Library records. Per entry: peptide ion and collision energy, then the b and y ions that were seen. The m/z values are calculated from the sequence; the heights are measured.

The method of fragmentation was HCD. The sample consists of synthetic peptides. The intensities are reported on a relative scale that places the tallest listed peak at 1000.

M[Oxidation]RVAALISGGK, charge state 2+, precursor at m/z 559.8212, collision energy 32
147.113 = 378 = y1
204.134 = 491 = y2
261.156 = 639 = y3
273.147 = 13 = b5²⁺
304.144 = 42 = b2
329.689 = 49 = b6²⁺
348.188 = 1000 = y4
386.231 = 32 = b7²⁺
403.212 = 11 = b3
429.747 = 33 = b8²⁺
458.258 = 5 = b9²⁺
461.272 = 212 = y5
474.249 = 35 = b4
486.303 = 42 = y10²⁺
545.286 = 195 = b5
574.356 = 76 = y6
645.393 = 79 = y7
658.370 = 581 = b6
716.430 = 104 = y8
771.455 = 376 = b7
815.499 = 122 = y9
858.487 = 162 = b8
915.508 = 137 = b9
972.530 = 155 = b10

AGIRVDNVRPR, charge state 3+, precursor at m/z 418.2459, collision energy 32
129.066 = 67 = b2
136.589 = 13 = y2²⁺
175.119 = 187 = y1
199.629 = 11 = b4²⁺
242.150 = 6 = b3
264.174 = 65 = y4²⁺
272.172 = 339 = y2
306.677 = 16 = b6²⁺
321.196 = 1000 = y5²⁺
363.698 = 20 = b7²⁺
378.709 = 99 = y6²⁺
398.251 = 71 = b4
413.233 = 86 = b8²⁺
428.243 = 272 = y7²⁺
491.283 = 99 = b9²⁺
497.319 = 12 = b5
539.809 = 45 = b10²⁺
591.347 = 34 = y10²⁺
612.346 = 497 = b6
641.384 = 23 = y5
726.389 = 170 = b7
825.458 = 24 = b8

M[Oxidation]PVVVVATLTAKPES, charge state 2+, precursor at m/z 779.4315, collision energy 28
106.050 = 16 = y1
235.092 = 25 = y2
245.095 = 465 = b2
332.145 = 1000 = y3
344.164 = 815 = b3
443.232 = 659 = b4
460.240 = 259 = y4
531.277 = 124 = y5
542.301 = 407 = b5
558.319 = 8 = y11²⁺
632.325 = 199 = y6
641.369 = 225 = b6
662.389 = 30 = b13²⁺
705.914 = 13 = y14²⁺
712.406 = 138 = b7
726.910 = 57 = b14²⁺
745.409 = 104 = y7
813.454 = 82 = b8
846.457 = 173 = y8
917.494 = 307 = y9
926.538 = 46 = b9
1016.562 = 351 = y10
1027.586 = 49 = b10
1098.623 = 28 = b11
1115.631 = 385 = y11
1214.699 = 241 = y12
1226.718 = 31 = b12
1313.767 = 51 = y13
1410.820 = 24 = y14

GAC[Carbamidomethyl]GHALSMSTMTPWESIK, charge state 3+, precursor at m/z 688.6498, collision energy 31
129.066 = 20 = b2
147.113 = 154 = y1
347.229 = 111 = y3
380.205 = 324 = y6²⁺
430.729 = 50 = y7²⁺
476.271 = 135 = y4
483.177 = 30 = b5
554.214 = 125 = b6
662.351 = 141 = y5
667.298 = 146 = b7
754.330 = 211 = b8
759.404 = 1000 = y6
860.451 = 450 = y7
885.371 = 211 = b9
972.403 = 51 = b10
991.492 = 247 = y8
1073.450 = 96 = b11
1092.539 = 106 = y9
1179.571 = 42 = y10

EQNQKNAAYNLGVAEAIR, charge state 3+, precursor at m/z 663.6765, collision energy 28
175.119 = 60 = y1
258.108 = 42 = b2
280.164 = 8 = y5²⁺
288.203 = 18 = y2
359.240 = 78 = y3
372.151 = 11 = b3
407.196 = 20 = b7²⁺
414.751 = 13 = y8²⁺
442.715 = 17 = b8²⁺
488.283 = 116 = y4
500.210 = 17 = b4
524.246 = 40 = b9²⁺
559.320 = 513 = y5
581.268 = 80 = b10²⁺
628.305 = 20 = b5
637.810 = 70 = b11²⁺
658.388 = 175 = y6
666.321 = 25 = b12²⁺
715.410 = 1000 = y7
742.348 = 11 = b6
745.410 = 27 = y14²⁺
809.439 = 8 = y15²⁺
813.385 = 33 = b7
828.494 = 173 = y8
884.422 = 84 = b8
942.537 = 142 = y9
1047.485 = 32 = b9
1105.600 = 39 = y10
1161.528 = 27 = b10
1176.637 = 12 = y11
1361.717 = 8 = y13

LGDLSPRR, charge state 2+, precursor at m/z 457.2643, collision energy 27
171.113 = 56 = b2
175.119 = 165 = y1
258.156 = 55 = y4²⁺
286.140 = 167 = b3
314.698 = 1000 = y5²⁺
331.220 = 5 = y2
372.212 = 121 = y6²⁺
399.224 = 19 = b4
400.722 = 131 = y7²⁺
428.273 = 106 = y3
486.256 = 25 = b5
515.305 = 74 = y4
628.389 = 22 = y5
739.410 = 81 = b7
743.416 = 19 = y6
800.437 = 38 = y7

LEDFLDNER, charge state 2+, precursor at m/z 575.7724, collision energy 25
175.119 = 25 = y1
243.134 = 451 = b2
304.162 = 19 = y2
323.661 = 5 = y5²⁺
358.161 = 223 = b3
397.196 = 10 = y6²⁺
418.204 = 88 = y3
454.709 = 14 = y7²⁺
505.229 = 68 = b4
519.230 = 20 = y8²⁺
533.231 = 314 = y4
618.313 = 31 = b5
646.315 = 325 = y5
733.340 = 10 = b6
793.384 = 235 = y6
847.383 = 2 = b7
908.411 = 1000 = y7
976.426 = 4 = b8
1037.453 = 169 = y8

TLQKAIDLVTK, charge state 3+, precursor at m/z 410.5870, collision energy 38
147.113 = 498 = y1
174.118 = 7 = y3²⁺
215.139 = 128 = b2
236.150 = 3 = b4²⁺
248.160 = 1000 = y2
343.198 = 62 = b3
347.229 = 273 = y3
444.282 = 14 = y8²⁺
460.313 = 144 = y4
471.293 = 13 = b4
542.324 = 101 = b10²⁺
542.330 = 101 = b5
575.340 = 156 = y5
655.414 = 7 = b6
688.424 = 65 = y6
759.461 = 153 = y7
770.441 = 12 = b7
887.556 = 97 = y8
1015.615 = 10 = y9

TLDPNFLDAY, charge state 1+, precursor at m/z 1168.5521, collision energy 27
182.081 = 9 = y1
215.139 = 30 = b2
253.118 = 13 = y2
330.166 = 123 = b3
368.145 = 26 = y3
481.229 = 20 = y4
541.262 = 241 = b5
628.298 = 85 = y5
688.330 = 1000 = b6
742.341 = 41 = y6
801.414 = 664 = b7
839.393 = 959 = y7
916.441 = 275 = b8
954.420 = 139 = y8
987.478 = 420 = b9

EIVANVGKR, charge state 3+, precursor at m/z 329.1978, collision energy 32
175.119 = 1000 = y1
230.156 = 49 = y4²⁺
287.177 = 78 = y5²⁺
303.214 = 158 = y2
322.696 = 164 = y6²⁺
360.235 = 562 = y3
459.304 = 355 = y4
573.347 = 289 = y5
644.384 = 373 = y6